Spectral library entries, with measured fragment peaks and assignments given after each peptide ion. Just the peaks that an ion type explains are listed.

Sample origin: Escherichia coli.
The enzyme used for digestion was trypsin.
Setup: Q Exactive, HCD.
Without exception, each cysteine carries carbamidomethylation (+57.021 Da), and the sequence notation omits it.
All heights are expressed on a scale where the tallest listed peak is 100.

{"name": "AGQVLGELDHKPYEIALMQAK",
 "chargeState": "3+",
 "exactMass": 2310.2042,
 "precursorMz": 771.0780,
 "Mz": [200.139,218.150,257.124,285.156,300.155,328.197,329.180,346.209,356.192,366.177,390.164,477.250,574.288,590.336,661.372,687.368,714.886,715.392,774.451,921.969,978.518,1163.612,1291.714],
 "abundance": [23,20,100,12,10,29,12,17,28,10,15,24,11,12,21,12,11,13,9,27,27,72,12],
 "ion": ["y2-H2O","y2","b3","internal GQV","internal LGE","y3-H2O","y3-NH3","y3","b4","internal LDH","internal PYE","y4","internal PYEIA","y5","y6","internal PYEIAL","y12++","y12++ 13C","y7","y16++","y17++","y10","y11"]}
Posterior probability: 0.99